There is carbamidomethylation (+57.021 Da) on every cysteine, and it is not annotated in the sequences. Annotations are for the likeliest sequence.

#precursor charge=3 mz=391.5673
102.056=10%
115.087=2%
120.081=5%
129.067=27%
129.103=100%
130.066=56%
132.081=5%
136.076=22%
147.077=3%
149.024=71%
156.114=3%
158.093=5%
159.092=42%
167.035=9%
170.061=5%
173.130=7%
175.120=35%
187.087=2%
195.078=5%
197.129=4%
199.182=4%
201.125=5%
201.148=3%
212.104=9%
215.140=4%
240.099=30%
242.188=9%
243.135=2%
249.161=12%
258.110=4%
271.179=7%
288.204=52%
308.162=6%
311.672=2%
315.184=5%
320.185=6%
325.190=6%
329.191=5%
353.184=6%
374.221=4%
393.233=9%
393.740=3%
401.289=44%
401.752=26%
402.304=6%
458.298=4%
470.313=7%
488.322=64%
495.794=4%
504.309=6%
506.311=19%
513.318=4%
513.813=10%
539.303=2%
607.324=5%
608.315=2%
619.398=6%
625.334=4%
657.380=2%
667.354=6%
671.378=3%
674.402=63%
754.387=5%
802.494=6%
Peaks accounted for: a1 102.056; y1-NH3 158.093; imm(W) 159.092; int SL-CO 173.130; y1 175.120; int SL 201.125; y3++ 201.148; b2-H2O 240.099; int IK 242.188; b2 258.110; y2-NH3 271.179; y2 288.204; int KW 315.184; y5-NH3++ 329.191; b3-H2O 353.184; y3 401.289; y6++ 401.752; y7++ 458.298; y4-H2O 470.313; y4 488.322; y8-H2O++ 513.318; y8-NH3++ 513.813; y5-NH3 657.380; b5-H2O 667.354; y5 674.402; b6-H2O 754.387; y6 802.494
First choice: EQIKWSLLR (prob. 0.99)
Modified residues: none; Chemical formula: C54H89N15O14; Precursor mass error: +7.4 ppm; Explained intensity: 51%; Backbone bonds with an ion: 7 of 8; From protein: Coatomer subunit zeta-1 (COPZ1, P61923); Protein's organism: Homo sapiens; Measured neutral mass: 1171.680 Da

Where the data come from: In terms of species, the sample is from Homo sapiens. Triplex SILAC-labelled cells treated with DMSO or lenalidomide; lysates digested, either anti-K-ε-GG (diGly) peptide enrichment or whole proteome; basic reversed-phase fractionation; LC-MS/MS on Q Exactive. Conditions of this sample: extract: whole proteome; method: triplex SILAC (light/medium/heavy), basic reversed-phase fractionation, Q Exactive; silac mix: light DMSO, medium lenalidomide 1 uM, heavy lenalidomide 10 uM; fraction: 15. Proteins were proteolysed with trypsin. The experiment used HCD for fragmentation.